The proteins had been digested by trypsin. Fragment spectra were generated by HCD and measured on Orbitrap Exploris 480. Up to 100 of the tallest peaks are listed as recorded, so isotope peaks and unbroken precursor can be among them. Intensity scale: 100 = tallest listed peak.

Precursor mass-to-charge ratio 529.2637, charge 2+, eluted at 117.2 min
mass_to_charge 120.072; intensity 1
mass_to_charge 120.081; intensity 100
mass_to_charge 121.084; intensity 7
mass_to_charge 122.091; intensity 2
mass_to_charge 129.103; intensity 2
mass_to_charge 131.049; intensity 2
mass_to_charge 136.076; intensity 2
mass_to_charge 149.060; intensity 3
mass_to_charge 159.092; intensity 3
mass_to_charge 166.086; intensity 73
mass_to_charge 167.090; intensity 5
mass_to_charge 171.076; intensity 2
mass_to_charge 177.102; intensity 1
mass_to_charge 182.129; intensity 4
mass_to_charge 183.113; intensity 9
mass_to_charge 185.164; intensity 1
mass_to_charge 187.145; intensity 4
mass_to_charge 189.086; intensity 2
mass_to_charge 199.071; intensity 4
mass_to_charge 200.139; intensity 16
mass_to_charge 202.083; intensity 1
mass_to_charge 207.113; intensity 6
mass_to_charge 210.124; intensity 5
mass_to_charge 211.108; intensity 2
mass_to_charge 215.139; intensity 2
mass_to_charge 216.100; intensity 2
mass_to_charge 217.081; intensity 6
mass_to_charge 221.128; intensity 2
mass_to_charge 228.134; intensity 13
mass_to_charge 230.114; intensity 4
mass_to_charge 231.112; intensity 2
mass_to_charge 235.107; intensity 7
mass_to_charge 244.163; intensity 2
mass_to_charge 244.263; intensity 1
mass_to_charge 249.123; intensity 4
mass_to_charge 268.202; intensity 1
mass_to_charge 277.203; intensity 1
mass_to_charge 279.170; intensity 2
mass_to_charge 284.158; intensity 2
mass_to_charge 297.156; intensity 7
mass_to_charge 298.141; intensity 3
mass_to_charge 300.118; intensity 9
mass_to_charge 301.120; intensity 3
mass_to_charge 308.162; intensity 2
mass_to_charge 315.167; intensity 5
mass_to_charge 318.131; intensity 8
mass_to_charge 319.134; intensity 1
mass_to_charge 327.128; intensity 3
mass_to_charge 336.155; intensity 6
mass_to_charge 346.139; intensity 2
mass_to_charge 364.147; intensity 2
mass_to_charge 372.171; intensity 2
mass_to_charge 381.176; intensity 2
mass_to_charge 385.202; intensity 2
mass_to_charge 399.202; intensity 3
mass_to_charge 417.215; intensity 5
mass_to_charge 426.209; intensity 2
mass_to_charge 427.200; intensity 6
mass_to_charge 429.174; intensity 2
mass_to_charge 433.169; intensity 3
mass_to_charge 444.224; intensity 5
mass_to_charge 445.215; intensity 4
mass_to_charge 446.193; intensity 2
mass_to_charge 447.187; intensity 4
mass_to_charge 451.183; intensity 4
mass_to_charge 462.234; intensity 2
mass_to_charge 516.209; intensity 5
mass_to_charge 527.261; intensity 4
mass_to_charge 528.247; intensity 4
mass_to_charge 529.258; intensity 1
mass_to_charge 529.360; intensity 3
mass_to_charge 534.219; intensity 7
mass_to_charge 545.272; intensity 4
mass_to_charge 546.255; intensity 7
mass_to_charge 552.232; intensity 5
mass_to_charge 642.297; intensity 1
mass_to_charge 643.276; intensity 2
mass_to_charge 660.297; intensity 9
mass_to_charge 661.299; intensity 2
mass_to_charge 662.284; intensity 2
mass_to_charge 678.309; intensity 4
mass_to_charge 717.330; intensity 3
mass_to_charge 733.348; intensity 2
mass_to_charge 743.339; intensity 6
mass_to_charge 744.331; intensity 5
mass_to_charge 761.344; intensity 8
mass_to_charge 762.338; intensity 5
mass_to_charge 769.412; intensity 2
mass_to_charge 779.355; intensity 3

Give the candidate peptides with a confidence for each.
* QVSFTDTIF - firm

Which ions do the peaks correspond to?
120.081 F immonium, 121.084 F immonium isotope, 166.086 y_1, 167.090 y_1 isotope, 187.145 int. TI-CO, 189.086 int. TD-CO, 199.071 int. TD-H2O, 200.139 a_2, 207.113 int. SF-CO, 210.124 b_2-H2O, 211.108 b_2-NH3, 215.139 int. TI, 217.081 int. TD, 221.128 int. FT-CO, 228.134 b_2, 231.112 int. FT-H2O, 235.107 int. SF, 249.123 int. FT, 279.170 y_2, 297.156 b_3-H2O, 298.141 b_3-NH3, 300.118 int. TDT-H2O, 301.120 int. TDT-H2O isotope, 315.167 b_3, 318.131 int. TDT, 319.134 int. TDT isotope, 336.155 int. SFT, 346.139 int. FTD-H2O, 364.147 int. FTD, 444.224 b_4-H2O, 451.183 int. SFTD, 462.234 b_4, 545.272 b_5-H2O, 546.255 b_5-NH3, 660.297 b_6-H2O, 661.299 b_6-H2O isotope, 678.309 b_6, 761.344 b_7-H2O, 779.355 b_7

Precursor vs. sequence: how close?
Error +0.1 ppm vs. calculated m/z 529.2637.

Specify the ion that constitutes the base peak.
The peak at m/z 120.081 is F immonium: the immonium ion of phenylalanine.